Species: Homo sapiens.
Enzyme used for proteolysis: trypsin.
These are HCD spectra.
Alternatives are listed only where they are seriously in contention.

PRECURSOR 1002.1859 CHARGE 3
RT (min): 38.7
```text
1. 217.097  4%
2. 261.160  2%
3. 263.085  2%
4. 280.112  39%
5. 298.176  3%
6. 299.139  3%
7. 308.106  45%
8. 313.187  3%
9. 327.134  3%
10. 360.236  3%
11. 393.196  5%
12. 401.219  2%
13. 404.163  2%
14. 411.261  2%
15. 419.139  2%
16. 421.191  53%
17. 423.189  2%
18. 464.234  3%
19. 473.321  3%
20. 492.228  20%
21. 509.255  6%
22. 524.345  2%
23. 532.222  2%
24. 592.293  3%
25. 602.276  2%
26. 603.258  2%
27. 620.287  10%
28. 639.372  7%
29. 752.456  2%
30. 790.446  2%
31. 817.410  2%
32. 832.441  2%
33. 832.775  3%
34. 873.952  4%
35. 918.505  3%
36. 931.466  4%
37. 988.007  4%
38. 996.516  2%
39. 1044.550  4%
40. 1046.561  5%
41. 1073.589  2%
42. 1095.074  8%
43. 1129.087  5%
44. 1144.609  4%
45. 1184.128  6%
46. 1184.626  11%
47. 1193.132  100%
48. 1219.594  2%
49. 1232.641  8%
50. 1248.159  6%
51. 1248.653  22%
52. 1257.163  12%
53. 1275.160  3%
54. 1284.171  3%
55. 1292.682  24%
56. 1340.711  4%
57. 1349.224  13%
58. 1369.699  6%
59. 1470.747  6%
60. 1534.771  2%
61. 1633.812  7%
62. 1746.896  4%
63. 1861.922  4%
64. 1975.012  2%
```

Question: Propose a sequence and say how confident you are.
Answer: C[Carbamidomethyl]FLAQPVTLLDIYTHWQQTSELGRK [near certain]

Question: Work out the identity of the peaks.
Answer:
261.160  int FL
280.112  a_2
298.176  int PVT
308.106  b_2
313.187  int LAQ
360.236  y_3
393.196  a_3
411.261  int PVTL
421.191  b_3
464.234  a_4
473.321  y_4
492.228  b_4
524.345  int PVTLL
592.293  a_5
602.276  b_5-H2O
603.258  b_5-NH3
620.287  b_5
639.372  int PVTLLD
790.446  y_7
817.410  y_13++
873.952  y_14++
918.505  y_8
931.466  y_15++
988.007  y_16++
996.516  parent-NH3+++
1044.550  y_17++
1046.561  y_9
1095.074  y_18++
1144.609  y_19++
1184.128  y_20-H2O++
1184.626  y_20-NH3++
1193.132  y_20++
1232.641  y_10
1248.159  y_21-H2O++
1248.653  y_21-NH3++
1257.163  y_21++
1284.171  y_22-NH3++
1292.682  y_22++
1340.711  y_23-NH3++
1349.224  y_23++
1369.699  y_11
1470.747  y_12
1633.812  y_13
1746.896  y_14
1861.922  y_15
1975.012  y_16

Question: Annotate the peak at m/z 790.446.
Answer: m/z: 790.446 | Ion: y_7 | Description: the last 7 residues (TSELGRK), charge 1+